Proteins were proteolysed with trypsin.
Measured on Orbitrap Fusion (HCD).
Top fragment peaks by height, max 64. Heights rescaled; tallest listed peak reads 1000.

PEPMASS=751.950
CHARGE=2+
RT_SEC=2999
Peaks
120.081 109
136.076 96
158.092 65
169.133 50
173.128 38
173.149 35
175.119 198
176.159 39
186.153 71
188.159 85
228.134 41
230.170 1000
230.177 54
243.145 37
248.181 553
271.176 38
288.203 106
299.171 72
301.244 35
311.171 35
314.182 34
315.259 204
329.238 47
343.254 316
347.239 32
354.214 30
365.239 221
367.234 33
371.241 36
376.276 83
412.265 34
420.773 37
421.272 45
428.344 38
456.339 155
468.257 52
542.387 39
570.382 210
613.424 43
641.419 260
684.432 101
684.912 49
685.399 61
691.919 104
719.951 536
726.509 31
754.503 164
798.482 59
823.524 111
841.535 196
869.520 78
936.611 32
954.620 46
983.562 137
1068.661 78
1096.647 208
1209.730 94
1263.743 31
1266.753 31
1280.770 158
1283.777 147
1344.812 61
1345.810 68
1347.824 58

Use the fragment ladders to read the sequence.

Precursor at m/z 751.950 and 2+, hence neutral mass 1501.885 Da.

b-ion series, N-terminus onward, starting at 1.007 (a proton):
b1 343.254: +342.247 = L/I with the terminal +229.16
b2 456.339: +113.085 = L/I
b3 570.382: +114.043 = N
b4 641.419: +71.037 = A
b5 754.503: +113.084 = L/I
b6 841.535: +87.032 = S
b7 954.620: +113.085 = L/I
b8 1068.661: +114.041 = N
Step from the final b ion to the whole peptide (MH+ - H2O): 416.22 = a stretch that the mass alone does not identify

These steps get as far as [TMT6plex]-LLNALSLN[416.22], leaving the gaps open. Read L as L or I.

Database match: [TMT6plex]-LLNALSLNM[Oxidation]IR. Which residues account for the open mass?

Gap 416.22 -> M[Oxidation]IR (416.221)
Whole peptide: calculated 1501.885 Da, measured 1501.885.

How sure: 99%
Peak labels:
| m/z | ion |
|---|---|
| 158.092 | y1-17 |
| 175.119 | y1 |
| 230.170 | cleaved tag |
| 271.176 | y2-17 |
| 288.203 | y2 |
| 299.171 | internal LNA |
| 315.259 | a1 |
| 343.254 | b1 |
| 371.241 | y3-64 |
| 428.344 | a2 |
| 456.339 | b2 |
| 542.387 | a3 |
| 570.382 | b3 |
| 613.424 | a4 |
| 641.419 | b4 |
| 685.399 | y6-64 |
| 719.951 | precursor-64(2+) |
| 726.509 | a5 |
| 754.503 | b5 |
| 798.482 | y7-64 |
| 823.524 | b6-18 |
| 841.535 | b6 |
| 869.520 | y8-64 |
| 936.611 | b7-18 |
| 954.620 | b7 |
| 983.562 | y9-64 |
| 1068.661 | b8 |
| 1096.647 | y10-64 |